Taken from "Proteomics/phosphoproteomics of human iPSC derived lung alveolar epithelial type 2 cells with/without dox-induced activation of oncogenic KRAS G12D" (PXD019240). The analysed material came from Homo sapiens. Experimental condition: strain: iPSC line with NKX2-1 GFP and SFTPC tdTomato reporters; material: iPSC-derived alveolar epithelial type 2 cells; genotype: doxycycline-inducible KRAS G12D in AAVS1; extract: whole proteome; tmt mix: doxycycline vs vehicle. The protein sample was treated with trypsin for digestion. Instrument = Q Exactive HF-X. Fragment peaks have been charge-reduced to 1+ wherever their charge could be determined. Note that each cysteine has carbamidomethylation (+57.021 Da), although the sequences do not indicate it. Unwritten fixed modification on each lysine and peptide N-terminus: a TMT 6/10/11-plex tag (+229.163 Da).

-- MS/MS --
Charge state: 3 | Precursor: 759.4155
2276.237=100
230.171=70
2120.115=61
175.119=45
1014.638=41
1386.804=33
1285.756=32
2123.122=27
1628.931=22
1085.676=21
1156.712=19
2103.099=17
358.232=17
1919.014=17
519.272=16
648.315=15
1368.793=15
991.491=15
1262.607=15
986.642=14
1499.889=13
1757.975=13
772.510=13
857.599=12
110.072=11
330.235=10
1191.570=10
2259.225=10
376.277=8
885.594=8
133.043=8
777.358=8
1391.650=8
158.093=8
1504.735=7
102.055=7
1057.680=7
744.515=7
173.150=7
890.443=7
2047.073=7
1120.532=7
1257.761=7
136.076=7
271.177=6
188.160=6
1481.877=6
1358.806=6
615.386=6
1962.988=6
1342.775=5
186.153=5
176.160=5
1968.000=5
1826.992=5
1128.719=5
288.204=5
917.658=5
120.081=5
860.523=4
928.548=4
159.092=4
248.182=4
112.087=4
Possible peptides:
- QGKLEAAETLEECALR (prob. 99%)
Chemical formula: C91[13C]8H168N24[15N]2O32S | Calculated mass: 2275.2248 Da | Intensity explained: 76% | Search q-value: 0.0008 | Neutral mass: 2275.225 Da | Order taken from the database: G2-K3, C13-A14
Peak labels: 2276.237 -> precursor; 230.171 -> tag ion; 175.119 -> y1; 1014.638 -> b5; 1386.804 -> b9; 1285.756 -> b8; 1628.931 -> b11; 1085.676 -> b6; 1156.712 -> b7; 358.232 -> b1; 1919.014 -> y15; 519.272 -> y4; 648.315 -> y5; 1368.793 -> b9-H2O; 991.491 -> y8; 1262.607 -> y11; 986.642 -> a5; 1499.889 -> b10; 1757.975 -> b12; 772.510 -> b3; 857.599 -> a4; 330.235 -> a1; 1191.570 -> y10; 885.594 -> b4; 133.043 -> immonium C(cam); 777.358 -> y6; 1391.650 -> y12; 158.093 -> y1-NH3; 1504.735 -> y13; 102.055 -> immonium E; 1057.680 -> a6; 744.515 -> a3; 890.443 -> y7; 1120.532 -> y9; 1257.761 -> a8; 271.177 -> y2-NH3; 1481.877 -> b10-H2O; 1358.806 -> a9; 1128.719 -> a7; 288.204 -> y2; 112.087 -> immonium R-NH3